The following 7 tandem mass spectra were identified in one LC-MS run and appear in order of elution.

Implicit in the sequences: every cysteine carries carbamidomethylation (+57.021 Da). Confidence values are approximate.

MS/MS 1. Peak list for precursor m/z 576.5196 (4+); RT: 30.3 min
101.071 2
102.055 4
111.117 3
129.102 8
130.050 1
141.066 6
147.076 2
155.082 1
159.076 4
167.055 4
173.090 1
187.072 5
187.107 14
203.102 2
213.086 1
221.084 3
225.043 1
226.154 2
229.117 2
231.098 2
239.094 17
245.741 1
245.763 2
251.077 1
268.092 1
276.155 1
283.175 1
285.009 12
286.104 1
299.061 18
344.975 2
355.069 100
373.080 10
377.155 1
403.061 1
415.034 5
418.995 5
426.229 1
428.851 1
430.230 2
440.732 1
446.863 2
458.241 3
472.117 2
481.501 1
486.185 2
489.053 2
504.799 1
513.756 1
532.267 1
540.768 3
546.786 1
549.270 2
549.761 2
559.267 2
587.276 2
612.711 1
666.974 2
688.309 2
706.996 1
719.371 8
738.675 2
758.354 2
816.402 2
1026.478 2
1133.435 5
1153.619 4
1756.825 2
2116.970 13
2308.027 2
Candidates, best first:
* ADTENKENEVEEVKEEGPKE | 0.99
Modified residues: none | Elemental formula: C94H151N25O42 | Calculated mass: 2302.0448 Da | Protein's organism: Mus musculus
Fragment annotation: {"y3++": 187.107, "y18": 2116.970, "b2": 187.072, "a2": 159.076, "imm(E)": 102.055, "y8++": 458.241, "y4": 430.230, "y6": 688.309, "y13++": 758.354, "y10++": 587.276, "y7": 816.402, "y5": 559.267, "y9-H2O++": 513.756, "y2": 276.155, "y1-H2O": 130.050}

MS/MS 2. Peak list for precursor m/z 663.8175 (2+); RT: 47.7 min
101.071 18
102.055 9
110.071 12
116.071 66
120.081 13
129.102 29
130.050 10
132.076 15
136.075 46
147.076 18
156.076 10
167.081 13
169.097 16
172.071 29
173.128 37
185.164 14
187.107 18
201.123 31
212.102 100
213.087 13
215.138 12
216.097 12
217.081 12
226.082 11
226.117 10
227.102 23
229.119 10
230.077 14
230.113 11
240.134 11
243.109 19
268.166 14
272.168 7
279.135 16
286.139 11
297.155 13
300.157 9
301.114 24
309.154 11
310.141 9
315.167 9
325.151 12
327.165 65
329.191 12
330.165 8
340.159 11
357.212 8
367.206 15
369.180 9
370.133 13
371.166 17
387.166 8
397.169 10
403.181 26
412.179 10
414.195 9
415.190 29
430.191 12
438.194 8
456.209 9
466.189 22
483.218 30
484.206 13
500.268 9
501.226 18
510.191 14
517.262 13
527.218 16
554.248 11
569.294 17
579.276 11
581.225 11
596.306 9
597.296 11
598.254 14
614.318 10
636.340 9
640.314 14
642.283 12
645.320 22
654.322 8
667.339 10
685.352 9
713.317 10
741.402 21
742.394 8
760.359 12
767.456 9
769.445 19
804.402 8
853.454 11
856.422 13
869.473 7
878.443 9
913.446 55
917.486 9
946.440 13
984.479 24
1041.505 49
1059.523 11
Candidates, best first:
* SLNDALAGSGNPNP | 0.99
Modified residues: none | Elemental formula: C54H87N17O22 | Calculated mass: 1325.6212 Da | Protein's organism: Mus musculus
Fragment annotation: {"y2-H2O": 212.102, "y1": 116.071, "y3": 327.165, "a2": 173.128, "b2": 201.123, "b5-H2O": 483.218, "internal NDA": 301.114, "b5": 501.226, "b3-H2O": 297.155, "y2-NH3": 213.087, "b5-NH3": 484.206, "y7": 642.283, "b4": 430.191, "internal AGS": 216.097, "y3-H2O": 309.154, "y2": 230.113, "b6-NH3": 597.296, "y8": 713.317, "b4-H2O": 412.179, "b6": 614.318, "b7-H2O": 667.339, "b7": 685.352, "b6-H2O": 596.306, "y3-NH3": 310.141, "b3": 315.167, "internal DAL": 300.157, "internal LNDA": 414.195}

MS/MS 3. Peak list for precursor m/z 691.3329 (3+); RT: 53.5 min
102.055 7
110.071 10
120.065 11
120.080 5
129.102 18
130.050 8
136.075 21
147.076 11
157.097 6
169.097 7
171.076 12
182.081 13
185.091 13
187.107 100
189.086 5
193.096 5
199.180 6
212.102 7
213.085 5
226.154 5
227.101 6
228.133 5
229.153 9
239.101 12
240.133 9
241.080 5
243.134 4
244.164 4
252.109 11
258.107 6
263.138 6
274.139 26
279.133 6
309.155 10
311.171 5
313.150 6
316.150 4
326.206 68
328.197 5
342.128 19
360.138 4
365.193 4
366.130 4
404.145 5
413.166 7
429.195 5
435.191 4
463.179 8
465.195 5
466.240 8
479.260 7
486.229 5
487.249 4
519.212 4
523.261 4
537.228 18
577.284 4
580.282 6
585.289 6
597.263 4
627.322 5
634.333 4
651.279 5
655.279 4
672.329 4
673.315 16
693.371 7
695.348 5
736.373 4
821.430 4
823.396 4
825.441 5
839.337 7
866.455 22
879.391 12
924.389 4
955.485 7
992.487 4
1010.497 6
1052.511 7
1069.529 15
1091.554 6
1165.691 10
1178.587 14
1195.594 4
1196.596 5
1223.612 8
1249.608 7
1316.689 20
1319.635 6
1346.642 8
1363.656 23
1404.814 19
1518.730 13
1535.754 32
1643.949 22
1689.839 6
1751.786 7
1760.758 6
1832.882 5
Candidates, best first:
* ATRGPGSKAENPTNPGPGGSGY | 0.90
Modified residues: none | Elemental formula: C86H134N28O32 | Calculated mass: 2070.9719 Da
Fragment annotation: {"b16": 1535.754, "b14-H2O": 1363.656, "imm(Y)": 136.075, "y6": 537.228, "b11": 1069.529, "b16-NH3": 1518.730, "y1": 182.081, "y2": 239.101, "internal PGPG": 309.155, "b5-NH3": 466.240, "imm(E)": 102.055, "b11-NH3": 1052.511, "b13-H2O": 1249.608, "internal GPG": 212.102, "b10": 955.485, "internal NPT": 313.150, "b18": 1689.839, "b7": 627.322, "b13++": 634.333, "b6-NH3": 523.261, "y6-H2O": 519.212}

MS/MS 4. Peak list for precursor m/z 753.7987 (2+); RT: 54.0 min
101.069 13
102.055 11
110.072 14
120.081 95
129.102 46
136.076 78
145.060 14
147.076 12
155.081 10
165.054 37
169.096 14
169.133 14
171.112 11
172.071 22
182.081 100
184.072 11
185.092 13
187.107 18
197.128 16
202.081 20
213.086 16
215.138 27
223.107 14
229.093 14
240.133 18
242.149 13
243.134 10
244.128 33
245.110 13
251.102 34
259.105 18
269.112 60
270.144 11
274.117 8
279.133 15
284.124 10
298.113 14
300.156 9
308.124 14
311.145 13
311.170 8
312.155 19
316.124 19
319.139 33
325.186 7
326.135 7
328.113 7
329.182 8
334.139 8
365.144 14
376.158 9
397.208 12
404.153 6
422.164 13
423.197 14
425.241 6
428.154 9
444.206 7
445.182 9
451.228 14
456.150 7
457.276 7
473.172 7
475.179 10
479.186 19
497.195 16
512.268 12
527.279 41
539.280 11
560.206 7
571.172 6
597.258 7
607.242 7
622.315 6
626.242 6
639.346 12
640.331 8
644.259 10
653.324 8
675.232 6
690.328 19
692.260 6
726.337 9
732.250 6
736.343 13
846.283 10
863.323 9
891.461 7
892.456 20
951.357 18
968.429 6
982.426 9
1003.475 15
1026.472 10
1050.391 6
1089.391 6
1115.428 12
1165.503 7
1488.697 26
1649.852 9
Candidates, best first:
* NGFGNDGSNFGGGGSY | 0.98
Modified residues: none | Elemental formula: C63H83N19O25 | Calculated mass: 1505.5807 Da
Fragment annotation: {"y1": 182.081, "imm(F)": 120.081, "imm(Y)": 136.076, "y2": 269.112, "y2-H2O": 251.102, "b3": 319.139, "b2": 172.071, "internal GGS": 202.081, "y6-H2O": 479.186, "internal GSN": 259.105, "y6": 497.195, "y3-H2O": 308.124, "y4-H2O": 365.144, "internal GGGG": 229.093, "y5-H2O": 422.164, "internal GGS-H2O": 184.072, "y7": 644.259, "b9": 863.323, "b4": 376.158, "y3": 326.135, "b5-NH3": 473.172, "b11-NH3": 1050.391, "b8-NH3": 732.250}

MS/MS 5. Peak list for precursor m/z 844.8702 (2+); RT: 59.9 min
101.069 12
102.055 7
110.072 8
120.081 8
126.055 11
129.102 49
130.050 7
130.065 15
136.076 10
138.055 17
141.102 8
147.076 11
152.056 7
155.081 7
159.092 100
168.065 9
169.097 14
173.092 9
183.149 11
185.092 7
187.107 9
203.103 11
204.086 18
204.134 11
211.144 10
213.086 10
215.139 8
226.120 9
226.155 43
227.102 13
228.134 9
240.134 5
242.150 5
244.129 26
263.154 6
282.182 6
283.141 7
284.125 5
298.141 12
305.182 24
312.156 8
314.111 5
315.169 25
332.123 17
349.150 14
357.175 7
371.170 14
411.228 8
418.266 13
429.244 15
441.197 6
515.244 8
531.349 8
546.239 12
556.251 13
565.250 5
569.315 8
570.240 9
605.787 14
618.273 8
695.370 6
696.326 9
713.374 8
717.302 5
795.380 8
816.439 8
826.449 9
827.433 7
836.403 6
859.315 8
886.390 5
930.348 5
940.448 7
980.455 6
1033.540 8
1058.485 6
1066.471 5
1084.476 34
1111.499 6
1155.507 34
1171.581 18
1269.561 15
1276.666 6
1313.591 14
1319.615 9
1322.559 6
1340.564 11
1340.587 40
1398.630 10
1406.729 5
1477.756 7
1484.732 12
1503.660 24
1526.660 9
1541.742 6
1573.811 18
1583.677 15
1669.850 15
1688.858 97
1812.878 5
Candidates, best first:
* NAPKPGNWDSSDAWGS | 0.99
Modified residues: none | Elemental formula: C73H101N21O26 | Calculated mass: 1687.7227 Da | Protein's organism: Mus musculus
Fragment annotation: {"imm(W)": 159.092, "b13": 1340.587, "y14": 1503.660, "b15": 1583.677, "b12": 1269.561, "y3": 349.150, "b14": 1526.660, "b4": 411.228, "b3": 283.141, "b9": 980.455, "b13-H2O": 1322.559}

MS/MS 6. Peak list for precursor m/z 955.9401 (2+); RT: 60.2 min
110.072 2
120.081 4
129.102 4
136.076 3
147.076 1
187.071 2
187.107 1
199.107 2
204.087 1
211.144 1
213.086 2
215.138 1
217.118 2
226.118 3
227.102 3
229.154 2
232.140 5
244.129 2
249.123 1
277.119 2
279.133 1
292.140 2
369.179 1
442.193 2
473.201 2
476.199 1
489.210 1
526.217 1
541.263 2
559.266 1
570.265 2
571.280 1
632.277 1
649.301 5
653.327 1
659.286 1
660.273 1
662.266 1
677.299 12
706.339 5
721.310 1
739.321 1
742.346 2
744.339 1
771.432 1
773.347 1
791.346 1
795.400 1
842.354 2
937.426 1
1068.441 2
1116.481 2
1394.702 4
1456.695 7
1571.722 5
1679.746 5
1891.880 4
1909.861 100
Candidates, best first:
* [-17.0265]-QLDDAIRPEVEGEEDGR | 0.90
Modified residues: cyclisation to pyroglutamate on the N-terminus | Elemental formula: C78H123N23O33 | Calculated mass: 1909.8654 Da | Protein's organism: Mus musculus
Fragment annotation: {"y13": 1456.695, "y2": 232.140, "b15": 1679.746, "y14": 1571.722, "y10": 1116.481, "b7": 795.400, "y6": 662.266, "b5": 526.217}

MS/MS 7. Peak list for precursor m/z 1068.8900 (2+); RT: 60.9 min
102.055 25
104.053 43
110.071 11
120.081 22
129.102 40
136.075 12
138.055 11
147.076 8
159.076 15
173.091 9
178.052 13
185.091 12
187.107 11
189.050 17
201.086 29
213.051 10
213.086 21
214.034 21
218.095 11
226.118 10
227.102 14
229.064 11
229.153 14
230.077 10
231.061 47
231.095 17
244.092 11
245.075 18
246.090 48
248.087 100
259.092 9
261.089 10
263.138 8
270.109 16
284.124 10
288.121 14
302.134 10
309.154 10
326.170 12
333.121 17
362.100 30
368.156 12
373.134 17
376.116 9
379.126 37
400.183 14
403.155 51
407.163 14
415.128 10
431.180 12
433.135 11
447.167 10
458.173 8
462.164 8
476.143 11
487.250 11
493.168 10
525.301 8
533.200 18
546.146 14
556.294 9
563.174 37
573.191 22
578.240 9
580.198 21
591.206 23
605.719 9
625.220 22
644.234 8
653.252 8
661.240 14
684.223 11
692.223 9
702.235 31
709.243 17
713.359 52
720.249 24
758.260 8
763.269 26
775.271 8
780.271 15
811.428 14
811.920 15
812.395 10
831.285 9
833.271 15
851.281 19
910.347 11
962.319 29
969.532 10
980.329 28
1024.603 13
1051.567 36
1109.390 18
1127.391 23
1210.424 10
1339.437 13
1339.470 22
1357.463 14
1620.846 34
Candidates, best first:
* TGEGMDEMEFTEAESNMND | 0.99
Modified residues: none | Elemental formula: C83H125N21O39S3 | Calculated mass: 2135.7606 Da
Fragment annotation: {"y2": 248.087, "internal NM": 246.090, "y2-NH3": 231.061, "imm(M)": 104.053, "y5-NH3": 563.174, "y3": 379.126, "b7-H2O": 702.235, "y3-NH3": 362.100, "internal EA": 201.086, "b9-H2O": 962.319, "b9": 980.329, "imm(E)": 102.055, "b7": 720.249, "b6": 591.206, "b10": 1127.391, "b12-H2O": 1339.470, "imm(F)": 120.081, "b6-H2O": 573.191, "internal TE-H2O": 213.086, "y5": 580.198, "b8": 851.281, "internal DE": 245.075, "b10-H2O": 1109.390, "internal TE": 231.095, "y6": 709.243, "internal SNM": 333.121, "b3-H2O": 270.109, "b2": 159.076, "b8-H2O": 833.271, "y7": 780.271, "b3": 288.121, "y4-NH3": 476.143, "internal GEG": 244.092, "internal NM-CO": 218.095, "internal EGMD": 433.135, "y2-H2O": 230.077, "internal EM": 261.089, "internal SNMN": 447.167, "internal TEA": 302.134, "y4": 493.168, "internal TEA-H2O": 284.124, "b11-H2O": 1210.424, "y6-NH3": 692.223, "internal EA-CO": 173.091, "internal MDE": 376.116, "internal ESNM": 462.164, "b5-H2O": 458.173}

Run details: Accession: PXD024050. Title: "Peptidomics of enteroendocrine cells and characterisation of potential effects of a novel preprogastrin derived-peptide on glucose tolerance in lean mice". Derived from Mus musculus. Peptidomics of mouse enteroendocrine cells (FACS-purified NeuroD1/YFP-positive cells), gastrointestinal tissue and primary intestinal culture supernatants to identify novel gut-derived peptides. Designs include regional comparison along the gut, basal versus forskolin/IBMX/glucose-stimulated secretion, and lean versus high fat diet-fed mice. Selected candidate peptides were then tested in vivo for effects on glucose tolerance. The workflow contained no protease digestion step. Recorded on Q Exactive.